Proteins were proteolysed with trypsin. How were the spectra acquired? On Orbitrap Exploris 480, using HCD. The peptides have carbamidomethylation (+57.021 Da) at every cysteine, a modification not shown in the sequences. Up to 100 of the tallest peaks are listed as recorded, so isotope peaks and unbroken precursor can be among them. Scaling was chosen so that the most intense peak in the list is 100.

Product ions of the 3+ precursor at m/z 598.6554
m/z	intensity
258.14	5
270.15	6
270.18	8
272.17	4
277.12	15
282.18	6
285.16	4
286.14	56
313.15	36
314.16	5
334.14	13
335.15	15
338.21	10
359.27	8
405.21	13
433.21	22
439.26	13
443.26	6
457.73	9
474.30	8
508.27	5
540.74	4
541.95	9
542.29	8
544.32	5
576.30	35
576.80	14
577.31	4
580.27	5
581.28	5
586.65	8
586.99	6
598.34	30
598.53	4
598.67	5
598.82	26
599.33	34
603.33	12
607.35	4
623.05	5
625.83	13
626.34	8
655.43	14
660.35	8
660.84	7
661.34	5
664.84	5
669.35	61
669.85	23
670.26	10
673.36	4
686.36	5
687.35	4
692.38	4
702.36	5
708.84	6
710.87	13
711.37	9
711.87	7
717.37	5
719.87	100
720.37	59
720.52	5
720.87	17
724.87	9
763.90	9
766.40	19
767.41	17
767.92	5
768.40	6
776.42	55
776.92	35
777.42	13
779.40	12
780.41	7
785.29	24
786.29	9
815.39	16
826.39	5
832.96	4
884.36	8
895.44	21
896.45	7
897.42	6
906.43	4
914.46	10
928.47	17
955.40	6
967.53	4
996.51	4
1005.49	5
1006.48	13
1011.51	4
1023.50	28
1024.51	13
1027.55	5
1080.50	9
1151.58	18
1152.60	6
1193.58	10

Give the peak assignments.
359.27 -> y3 +IVK | 474.30 -> y4 +D | 603.33 -> y5 +E | 766.40 -> y6 +Y | 895.44 -> y7 +E | 1023.50 -> y8 +Q | 1151.58 -> y9 +K | 576.30 -> y9++ | 625.83 -> y10++ +V | 669.35 -> y11++ +S | 719.87 -> y12++ +T | 776.42 -> y13++ +L | 832.96 -> y14++ +L | 1005.49 -> y8-H2O | 1006.48 -> y8-NH3 | 660.35 -> y11-H2O++ | 710.87 -> y12-H2O++ | 338.21 -> b3-H2O | 439.26 -> b4-H2O | 443.26 -> int. SVKQ | 576.80 -> y9++ iso1 | 626.34 -> y10++ iso1 | 660.84 -> y11-H2O++ iso1 | 661.34 -> y11-H2O++ iso2 | 669.85 -> y11++ iso1 | 711.37 -> y12-H2O++ iso1 | 711.87 -> y12-H2O++ iso2 | 720.37 -> y12++ iso1 | 720.87 -> y12++ iso2 | 776.92 -> y13++ iso1 | 777.42 -> y13++ iso2 | 896.45 -> y7 iso1 | 1024.51 -> y8 iso1

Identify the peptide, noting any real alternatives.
{"ELLTSVKQEYEDIVK": "near certain"}

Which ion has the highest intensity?
For m/z 719.87, the assignment is y12++: the last 12 residues (TSVKQEYEDIVK), charge 2+.